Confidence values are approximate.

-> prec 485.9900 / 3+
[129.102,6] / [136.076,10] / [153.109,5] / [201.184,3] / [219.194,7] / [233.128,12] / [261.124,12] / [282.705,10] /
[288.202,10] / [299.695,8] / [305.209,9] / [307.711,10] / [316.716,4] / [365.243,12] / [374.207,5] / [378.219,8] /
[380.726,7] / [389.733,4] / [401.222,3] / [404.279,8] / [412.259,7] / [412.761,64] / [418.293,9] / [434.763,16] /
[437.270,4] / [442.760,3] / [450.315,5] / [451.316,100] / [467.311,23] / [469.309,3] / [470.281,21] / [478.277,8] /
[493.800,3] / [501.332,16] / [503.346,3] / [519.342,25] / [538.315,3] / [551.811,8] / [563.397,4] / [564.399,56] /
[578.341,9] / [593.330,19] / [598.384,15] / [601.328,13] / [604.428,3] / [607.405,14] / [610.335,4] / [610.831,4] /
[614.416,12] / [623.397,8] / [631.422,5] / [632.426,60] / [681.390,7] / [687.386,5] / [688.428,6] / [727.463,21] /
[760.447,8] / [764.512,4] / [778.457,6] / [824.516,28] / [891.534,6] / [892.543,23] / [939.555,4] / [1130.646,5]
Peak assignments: y1 +K[iTRAQ8plex] 451.316 | y2 +L 564.399 | y2²⁺ 282.705 | y3 +Y 727.463 | y4 +P 824.516 | y4²⁺ 412.761 | b1 +[iTRAQ8plex]-L 418.293 | b2 +T 519.342 | b3 +L 632.426 | b5 +PY 892.543 | b2-H2O 501.332 | b3-H2O 614.416 | a3 604.428 | int PY-CO 233.128 | int PY 261.124 | int LPY 374.207 | immonium Y 136.076 | whole tag 305.209
Plausible peptides:
1. [iTRAQ8plex]-LTLPYLK[iTRAQ8plex] - 0.90
Chemical formula: C56[13C]14H118N14[15N]2O16 | Calculated monoisotopic mass: 1454.9322 Da | Bonds covered: 6 of 6 | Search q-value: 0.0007 | From protein: ABC1 atypical kinase-like domain-containing protein (PHATRDRAFT_12121, B7FY63) | Position in protein: 453-459 | Organism: Phaeodactylum tricornutum | Order not fixed by the main ion series: none

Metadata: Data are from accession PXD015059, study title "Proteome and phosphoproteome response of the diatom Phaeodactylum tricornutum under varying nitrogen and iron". Sample source (organism): Phaeodactylum tricornutum. Recorded for this sample: material: cells. Proteolysis was carried out with trypsin. The instrument used was LTQ Orbitrap Velos.